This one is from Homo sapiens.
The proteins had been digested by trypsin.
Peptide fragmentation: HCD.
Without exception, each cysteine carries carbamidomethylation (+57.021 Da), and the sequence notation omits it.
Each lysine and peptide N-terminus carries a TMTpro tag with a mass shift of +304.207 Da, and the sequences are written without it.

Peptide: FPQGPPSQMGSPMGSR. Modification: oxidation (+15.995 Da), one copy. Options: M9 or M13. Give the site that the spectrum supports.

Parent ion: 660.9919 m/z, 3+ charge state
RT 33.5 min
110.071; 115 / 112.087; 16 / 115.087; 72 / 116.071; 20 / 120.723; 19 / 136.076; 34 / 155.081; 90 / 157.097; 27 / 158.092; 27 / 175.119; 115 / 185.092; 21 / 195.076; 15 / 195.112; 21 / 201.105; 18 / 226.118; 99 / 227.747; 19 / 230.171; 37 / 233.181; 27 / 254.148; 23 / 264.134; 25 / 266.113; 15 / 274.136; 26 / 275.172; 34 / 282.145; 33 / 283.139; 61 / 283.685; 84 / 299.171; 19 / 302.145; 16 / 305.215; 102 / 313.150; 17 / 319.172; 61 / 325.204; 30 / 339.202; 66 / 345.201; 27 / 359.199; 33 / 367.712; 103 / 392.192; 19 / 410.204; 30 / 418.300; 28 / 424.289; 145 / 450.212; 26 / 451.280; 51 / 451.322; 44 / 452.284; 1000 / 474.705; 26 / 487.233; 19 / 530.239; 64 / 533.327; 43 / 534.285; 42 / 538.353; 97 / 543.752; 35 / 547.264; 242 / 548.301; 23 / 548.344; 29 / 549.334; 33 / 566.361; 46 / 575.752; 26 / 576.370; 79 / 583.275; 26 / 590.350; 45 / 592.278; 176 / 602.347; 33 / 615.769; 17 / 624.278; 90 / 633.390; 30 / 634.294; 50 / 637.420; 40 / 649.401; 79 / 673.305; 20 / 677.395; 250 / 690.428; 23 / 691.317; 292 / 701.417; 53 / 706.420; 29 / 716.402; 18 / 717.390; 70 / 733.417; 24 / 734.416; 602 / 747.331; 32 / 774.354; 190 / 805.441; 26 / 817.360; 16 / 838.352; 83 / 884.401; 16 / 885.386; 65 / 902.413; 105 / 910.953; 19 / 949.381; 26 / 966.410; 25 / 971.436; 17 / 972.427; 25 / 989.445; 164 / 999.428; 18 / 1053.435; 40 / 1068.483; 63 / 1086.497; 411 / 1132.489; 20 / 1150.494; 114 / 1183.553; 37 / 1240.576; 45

Site = M9; peptide = FPQGPPSQM[Oxidation]GSPMGSR. It is M9, and not M13, that fits y_5 at 547.264, y_6 at 634.294 and y_7 at 691.317.

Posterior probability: 0.99
Identified fragments: [(112.087, "imm R-NH3"), (155.081, "internal GP"), (157.097, "internal PS-CO"), (158.092, "y_1-NH3"), (175.119, "y_1"), (185.092, "internal PS"), (195.112, "internal PP"), (226.118, "internal PQ"), (264.134, "internal PPS-H2O"), (274.136, "y_5^2"), (282.145, "internal PPS"), (283.139, "internal PQG"), (302.145, "y_3-NH3"), (305.215, "tag ion"), (313.150, "internal PSQ"), (319.172, "y_3"), (410.204, "internal PPSQ"), (424.289, "a_1"), (450.212, "y_4"), (452.284, "b_1"), (474.705, "y_9-H2O^2"), (530.239, "y_5-NH3"), (543.752, "y_11-CH4SO^2"), (547.264, "y_5"), (549.334, "b_2"), (575.752, "y_11^2"), (592.278, "y_12-CH4SO^2"), (615.769, "y_12-NH3^2"), (624.278, "y_12^2"), (634.294, "y_6"), (649.401, "a_3"), (673.305, "y_7-H2O"), (677.395, "b_3"), (691.317, "y_7"), (706.420, "a_4"), (716.402, "b_4-H2O"), (717.390, "b_4-NH3"), (734.416, "b_4"), (774.354, "y_8-CH4SO"), (838.352, "y_8"), (902.413, "y_9-CH4SO"), (949.381, "y_9-NH3"), (966.410, "y_9"), (989.445, "y_10-CH4SO"), (1053.435, "y_10"), (1086.497, "y_11-CH4SO"), (1132.489, "y_11-H2O"), (1150.494, "y_11"), (1183.553, "y_12-CH4SO"), (1240.576, "y_13-CH4SO")]